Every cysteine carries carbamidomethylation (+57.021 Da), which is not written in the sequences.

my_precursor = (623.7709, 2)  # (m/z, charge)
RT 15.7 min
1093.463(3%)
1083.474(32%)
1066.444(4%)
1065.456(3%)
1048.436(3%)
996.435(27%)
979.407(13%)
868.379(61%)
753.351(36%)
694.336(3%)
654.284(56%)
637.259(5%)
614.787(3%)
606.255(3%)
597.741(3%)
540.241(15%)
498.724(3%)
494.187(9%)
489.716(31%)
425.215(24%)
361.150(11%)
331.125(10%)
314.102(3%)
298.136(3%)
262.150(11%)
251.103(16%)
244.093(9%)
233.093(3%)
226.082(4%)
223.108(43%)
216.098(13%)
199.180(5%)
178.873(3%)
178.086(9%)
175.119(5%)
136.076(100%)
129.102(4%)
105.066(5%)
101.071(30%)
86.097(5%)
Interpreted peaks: 175.119 y1 +R, 262.150 y2 +S, 425.215 y3 +Y, 540.241 y4 +D, 654.284 y5 +N, 753.351 y6 +V, 868.379 y7 +D, 996.435 y8 +Q, 498.724 y8 2+, 1083.474 y9 +S, 251.103 b2 +YS, 494.187 b4 +QD, 637.259 y5-NH3, 979.407 y8-NH3, 489.716 y8-H2O 2+, 1065.456 y9-H2O, 1066.444 y9-NH3, 233.093 b2-H2O, 361.150 b3-H2O, 223.108 a2, 216.098 int. SQ, 244.093 int. QD, 331.125 int. SQD, 101.071 immonium Q, 136.076 immonium Y
What it could be:
#1 YSQDVNDYSR, 0.99
PTMs: none
Molecular formula: C52H75N15O21
Theoretical neutral mass: 1245.5262 Da
Mass error: +0.8 ppm
Intensity explained: 91%
Cleavages seen: 9 of 9
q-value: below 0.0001
From protein: U1-type domain-containing protein (NEZAVI_LOCUS6119, A0A9P0MDG5)
Position in protein: 83-92
Residues the ladder does not order: none

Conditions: Biological source: Nezara viridula. Experimental condition: material: salivary glands; sex and stage: mature female; extract: soluble protein extract, trypsin digest. The proteins were cleaved with trypsin. The data come from Q Exactive Plus.